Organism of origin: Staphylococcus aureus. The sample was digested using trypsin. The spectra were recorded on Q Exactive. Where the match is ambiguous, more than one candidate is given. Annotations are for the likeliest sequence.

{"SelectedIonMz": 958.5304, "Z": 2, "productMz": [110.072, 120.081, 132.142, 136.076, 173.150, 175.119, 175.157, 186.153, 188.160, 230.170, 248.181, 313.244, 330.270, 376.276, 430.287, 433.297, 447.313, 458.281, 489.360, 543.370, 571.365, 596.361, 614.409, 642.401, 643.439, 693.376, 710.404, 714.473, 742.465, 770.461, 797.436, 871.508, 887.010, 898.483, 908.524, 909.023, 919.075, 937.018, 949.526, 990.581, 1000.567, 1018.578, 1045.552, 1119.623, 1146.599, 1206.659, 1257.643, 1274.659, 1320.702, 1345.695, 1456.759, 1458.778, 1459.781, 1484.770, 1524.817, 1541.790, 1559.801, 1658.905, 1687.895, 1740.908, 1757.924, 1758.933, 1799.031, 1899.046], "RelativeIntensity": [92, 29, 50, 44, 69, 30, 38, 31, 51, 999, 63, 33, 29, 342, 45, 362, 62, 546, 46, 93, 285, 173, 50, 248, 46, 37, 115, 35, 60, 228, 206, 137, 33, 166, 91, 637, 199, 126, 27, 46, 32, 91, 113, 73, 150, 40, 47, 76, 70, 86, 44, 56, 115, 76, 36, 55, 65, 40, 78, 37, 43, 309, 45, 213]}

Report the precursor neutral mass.
The neutral mass is 1915.046 Da, from (m/z − 1.00728) × 2.

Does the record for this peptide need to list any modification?
Yes. Modification list: a TMT 6/10/11-plex tag on the N-terminus, succinylation on K1 and a TMT 6/10/11-plex tag on K12.

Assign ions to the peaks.
376.276: y1; 433.297: y2; 596.361: y3; 710.404: y4; 797.436: y5; 898.483: y6; 1045.552: y7; 1146.599: y8; 1274.659: y9; 1345.695: y10; 1458.778: y11; 458.281: b1; 571.365: b2; 642.401: b3; 770.461: b4; 871.508: b5; 1018.578: b6; 1119.623: b7; 1206.659: b8; 1320.702: b9; 693.376: y4-NH3; 1000.567: b6-H2O; 430.287: a1; 543.370: a2; 614.409: a3; 742.465: a4; 990.581: a6; 949.526: precursor-H2O++; 120.081: imm(F); 136.076: imm(Y); 230.170: whole tag

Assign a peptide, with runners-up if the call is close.
(tmt)-K(succ)LAQTFTSNYGK(tmt) [0.90]

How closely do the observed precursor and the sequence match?
By calculation the m/z is 958.5301, which means an error of +0.3 ppm.

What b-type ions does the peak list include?
b1, b2, b3, b4, b5, b6, b7, b8 and b9.

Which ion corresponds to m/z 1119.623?
The peak at m/z 1119.623 is b7: the first 7 residues (KLAQTFT), charge 1+.

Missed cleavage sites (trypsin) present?
None were missed.